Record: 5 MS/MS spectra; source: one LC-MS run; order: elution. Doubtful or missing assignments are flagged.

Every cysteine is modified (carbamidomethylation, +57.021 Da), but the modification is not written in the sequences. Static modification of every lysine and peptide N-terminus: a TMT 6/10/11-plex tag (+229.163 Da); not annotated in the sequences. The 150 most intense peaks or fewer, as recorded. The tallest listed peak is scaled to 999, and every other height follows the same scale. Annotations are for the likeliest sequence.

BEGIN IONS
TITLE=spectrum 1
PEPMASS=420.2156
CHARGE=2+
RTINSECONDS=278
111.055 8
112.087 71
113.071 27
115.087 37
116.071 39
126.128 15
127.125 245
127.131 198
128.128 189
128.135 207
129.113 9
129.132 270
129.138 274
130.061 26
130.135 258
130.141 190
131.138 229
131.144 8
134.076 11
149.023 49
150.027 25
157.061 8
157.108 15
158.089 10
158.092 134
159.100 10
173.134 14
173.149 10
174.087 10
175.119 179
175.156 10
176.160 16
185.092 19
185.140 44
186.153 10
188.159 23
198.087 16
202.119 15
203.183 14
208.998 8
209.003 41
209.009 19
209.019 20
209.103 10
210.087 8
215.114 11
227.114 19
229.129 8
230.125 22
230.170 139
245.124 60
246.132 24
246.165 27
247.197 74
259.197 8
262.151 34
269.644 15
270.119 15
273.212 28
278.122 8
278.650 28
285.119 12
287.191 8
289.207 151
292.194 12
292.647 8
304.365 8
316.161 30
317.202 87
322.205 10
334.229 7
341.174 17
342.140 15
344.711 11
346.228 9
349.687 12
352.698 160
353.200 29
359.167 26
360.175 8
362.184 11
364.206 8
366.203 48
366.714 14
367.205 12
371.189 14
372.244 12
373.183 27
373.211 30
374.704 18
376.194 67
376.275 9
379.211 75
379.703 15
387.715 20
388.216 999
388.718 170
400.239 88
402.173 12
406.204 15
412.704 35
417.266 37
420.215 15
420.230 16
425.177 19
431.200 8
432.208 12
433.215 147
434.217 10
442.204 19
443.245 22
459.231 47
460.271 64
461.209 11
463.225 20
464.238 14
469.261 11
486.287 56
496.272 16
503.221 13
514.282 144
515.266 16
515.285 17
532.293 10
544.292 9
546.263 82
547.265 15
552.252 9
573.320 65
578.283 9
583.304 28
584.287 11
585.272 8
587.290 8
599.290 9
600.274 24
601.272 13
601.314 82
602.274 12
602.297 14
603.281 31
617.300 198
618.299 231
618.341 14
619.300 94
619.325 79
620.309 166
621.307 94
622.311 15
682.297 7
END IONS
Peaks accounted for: -
Rank 1: no peptide assigned

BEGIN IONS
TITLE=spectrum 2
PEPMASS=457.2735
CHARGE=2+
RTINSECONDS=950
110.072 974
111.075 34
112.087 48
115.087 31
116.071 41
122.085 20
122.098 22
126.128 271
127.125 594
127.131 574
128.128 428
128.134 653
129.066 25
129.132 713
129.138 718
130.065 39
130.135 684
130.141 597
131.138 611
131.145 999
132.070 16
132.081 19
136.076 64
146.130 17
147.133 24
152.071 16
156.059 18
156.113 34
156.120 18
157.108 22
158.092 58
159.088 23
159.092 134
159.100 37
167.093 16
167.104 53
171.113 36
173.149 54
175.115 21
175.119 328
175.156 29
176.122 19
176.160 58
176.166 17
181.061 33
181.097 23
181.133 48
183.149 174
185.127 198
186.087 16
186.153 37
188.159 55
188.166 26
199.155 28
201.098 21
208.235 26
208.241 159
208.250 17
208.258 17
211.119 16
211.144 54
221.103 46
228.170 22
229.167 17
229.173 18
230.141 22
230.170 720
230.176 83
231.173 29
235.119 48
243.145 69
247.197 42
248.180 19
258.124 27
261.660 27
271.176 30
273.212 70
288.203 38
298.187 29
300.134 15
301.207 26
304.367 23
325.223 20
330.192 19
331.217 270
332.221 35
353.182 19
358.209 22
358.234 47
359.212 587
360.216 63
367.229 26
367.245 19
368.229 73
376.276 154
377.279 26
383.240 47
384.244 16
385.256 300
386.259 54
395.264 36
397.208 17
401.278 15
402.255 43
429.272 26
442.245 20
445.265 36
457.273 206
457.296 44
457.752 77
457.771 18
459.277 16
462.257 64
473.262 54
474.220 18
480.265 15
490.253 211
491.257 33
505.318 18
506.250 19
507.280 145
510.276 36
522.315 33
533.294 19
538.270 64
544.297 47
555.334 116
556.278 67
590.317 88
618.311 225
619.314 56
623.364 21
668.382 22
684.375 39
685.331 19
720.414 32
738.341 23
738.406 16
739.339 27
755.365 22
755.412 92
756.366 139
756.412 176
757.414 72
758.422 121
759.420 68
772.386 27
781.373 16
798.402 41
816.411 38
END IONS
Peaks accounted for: -
Rank 1: none found

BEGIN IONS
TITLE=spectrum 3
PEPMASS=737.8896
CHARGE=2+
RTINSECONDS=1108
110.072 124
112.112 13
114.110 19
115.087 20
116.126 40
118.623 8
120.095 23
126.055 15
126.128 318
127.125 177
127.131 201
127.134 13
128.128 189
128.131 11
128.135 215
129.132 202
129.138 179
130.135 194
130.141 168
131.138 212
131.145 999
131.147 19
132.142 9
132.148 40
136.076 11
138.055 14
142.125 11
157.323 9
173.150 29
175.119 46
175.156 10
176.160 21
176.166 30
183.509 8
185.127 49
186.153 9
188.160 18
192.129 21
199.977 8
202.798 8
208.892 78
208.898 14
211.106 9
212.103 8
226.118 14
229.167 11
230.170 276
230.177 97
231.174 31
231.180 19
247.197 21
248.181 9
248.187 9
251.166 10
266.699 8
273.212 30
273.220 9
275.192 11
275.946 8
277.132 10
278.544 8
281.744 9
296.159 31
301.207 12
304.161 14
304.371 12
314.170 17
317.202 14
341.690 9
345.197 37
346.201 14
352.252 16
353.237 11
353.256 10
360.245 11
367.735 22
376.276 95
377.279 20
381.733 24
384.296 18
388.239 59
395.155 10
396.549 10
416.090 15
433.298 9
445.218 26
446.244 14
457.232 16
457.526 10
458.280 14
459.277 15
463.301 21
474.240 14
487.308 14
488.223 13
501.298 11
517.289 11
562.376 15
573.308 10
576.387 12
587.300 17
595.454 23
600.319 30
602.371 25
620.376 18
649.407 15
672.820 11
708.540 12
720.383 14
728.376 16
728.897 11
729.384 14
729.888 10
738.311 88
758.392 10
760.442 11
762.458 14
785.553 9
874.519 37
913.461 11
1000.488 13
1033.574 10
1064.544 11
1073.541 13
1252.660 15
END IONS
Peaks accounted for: -
Rank 1: unknown

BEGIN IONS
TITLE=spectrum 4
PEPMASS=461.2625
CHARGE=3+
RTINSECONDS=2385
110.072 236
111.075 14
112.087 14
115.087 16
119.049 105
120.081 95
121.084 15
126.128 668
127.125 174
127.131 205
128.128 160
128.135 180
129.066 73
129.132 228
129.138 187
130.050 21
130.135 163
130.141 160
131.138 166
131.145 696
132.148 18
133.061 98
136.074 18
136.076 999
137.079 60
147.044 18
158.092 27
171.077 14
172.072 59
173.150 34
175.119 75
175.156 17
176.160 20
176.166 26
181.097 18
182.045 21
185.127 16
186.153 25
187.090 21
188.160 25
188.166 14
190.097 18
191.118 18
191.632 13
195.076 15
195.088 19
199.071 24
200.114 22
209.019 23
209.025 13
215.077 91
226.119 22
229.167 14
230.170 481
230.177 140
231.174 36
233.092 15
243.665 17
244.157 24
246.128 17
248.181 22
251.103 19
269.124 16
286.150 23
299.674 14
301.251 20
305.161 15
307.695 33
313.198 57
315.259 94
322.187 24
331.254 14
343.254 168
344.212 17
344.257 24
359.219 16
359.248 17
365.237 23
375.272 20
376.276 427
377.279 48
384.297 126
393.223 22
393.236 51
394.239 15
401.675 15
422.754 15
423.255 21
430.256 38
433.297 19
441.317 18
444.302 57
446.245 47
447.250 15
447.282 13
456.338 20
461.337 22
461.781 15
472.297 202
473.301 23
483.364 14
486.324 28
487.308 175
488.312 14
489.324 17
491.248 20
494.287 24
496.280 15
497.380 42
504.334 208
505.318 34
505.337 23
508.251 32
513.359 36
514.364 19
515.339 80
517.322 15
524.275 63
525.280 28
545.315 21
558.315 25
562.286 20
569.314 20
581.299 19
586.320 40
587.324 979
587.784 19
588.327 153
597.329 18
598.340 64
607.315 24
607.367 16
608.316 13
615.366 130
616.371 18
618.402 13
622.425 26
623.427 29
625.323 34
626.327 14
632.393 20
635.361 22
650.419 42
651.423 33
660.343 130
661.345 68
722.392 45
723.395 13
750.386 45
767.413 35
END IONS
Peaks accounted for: 126.128 reporter, 127.125 reporter, 127.131 reporter, 128.128 reporter, 128.135 reporter, 129.132 reporter, 129.138 reporter, 130.135 reporter, 130.141 reporter, 131.138 reporter, 131.145 reporter, 132.148 reporter isotope, 136.076 Y immonium, 137.079 Y immonium isotope, 230.170 cleaved tag, 231.174 cleaved tag isotope, 244.157 y2-NH3 2+, 315.259 a1, 343.254 b1, 344.257 b1 isotope, 359.248 y1-NH3, 376.276 y1, 377.279 y1 isotope, 444.302 a2, 472.297 b2, 473.301 b2 isotope, 486.324 y2-H2O, 487.308 y2-NH3, 488.312 y2-NH3 isotope, 504.334 y2, 505.337 y2 isotope, 569.314 b3-H2O, 587.324 b3, 588.327 b3 isotope, 615.366 y3-NH3, 616.371 y3-NH3 isotope, 632.393 y3, 722.392 a4, 723.395 a4 isotope, 750.386 b4
Rank 1: LEDYQQK - probable

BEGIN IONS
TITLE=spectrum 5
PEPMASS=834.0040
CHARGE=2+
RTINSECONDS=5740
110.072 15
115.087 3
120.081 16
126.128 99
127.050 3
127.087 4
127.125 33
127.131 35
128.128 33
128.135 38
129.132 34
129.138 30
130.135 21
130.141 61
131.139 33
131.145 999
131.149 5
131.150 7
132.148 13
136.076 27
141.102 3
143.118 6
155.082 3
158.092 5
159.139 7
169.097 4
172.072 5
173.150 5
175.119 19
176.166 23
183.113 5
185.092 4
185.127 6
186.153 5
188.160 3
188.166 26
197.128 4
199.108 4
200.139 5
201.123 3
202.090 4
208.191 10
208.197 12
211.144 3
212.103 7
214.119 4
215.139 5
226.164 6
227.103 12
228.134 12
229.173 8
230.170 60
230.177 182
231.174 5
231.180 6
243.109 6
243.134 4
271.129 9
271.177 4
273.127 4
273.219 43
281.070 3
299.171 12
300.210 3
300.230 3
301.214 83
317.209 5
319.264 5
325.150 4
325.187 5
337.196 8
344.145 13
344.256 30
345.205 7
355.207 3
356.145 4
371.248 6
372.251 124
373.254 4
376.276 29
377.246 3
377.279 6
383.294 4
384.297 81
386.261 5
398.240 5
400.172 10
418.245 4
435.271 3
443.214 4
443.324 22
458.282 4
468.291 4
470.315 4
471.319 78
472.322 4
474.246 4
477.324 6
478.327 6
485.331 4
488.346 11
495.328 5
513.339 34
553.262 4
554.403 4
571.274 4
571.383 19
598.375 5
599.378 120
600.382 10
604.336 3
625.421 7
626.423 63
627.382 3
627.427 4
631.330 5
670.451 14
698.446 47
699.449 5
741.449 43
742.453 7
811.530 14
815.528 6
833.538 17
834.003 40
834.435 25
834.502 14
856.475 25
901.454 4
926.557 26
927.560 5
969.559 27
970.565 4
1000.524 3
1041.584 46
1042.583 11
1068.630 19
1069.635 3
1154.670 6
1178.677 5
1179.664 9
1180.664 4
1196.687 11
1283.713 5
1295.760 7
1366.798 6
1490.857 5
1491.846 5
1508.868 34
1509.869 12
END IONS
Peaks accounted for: -
Rank 1: no peptide assigned

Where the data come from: organism=Homo sapiens. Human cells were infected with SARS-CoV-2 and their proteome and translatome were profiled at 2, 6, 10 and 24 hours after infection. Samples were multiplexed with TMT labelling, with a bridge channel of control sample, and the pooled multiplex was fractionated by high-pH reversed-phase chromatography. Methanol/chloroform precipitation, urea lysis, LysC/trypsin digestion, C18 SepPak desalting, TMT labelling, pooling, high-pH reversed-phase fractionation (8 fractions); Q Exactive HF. Sample details: run type: fraction series; material: cells; fraction: 3. The digesting enzyme was trypsin. The spectra come from Q Exactive HF, and fragmentation was by HCD.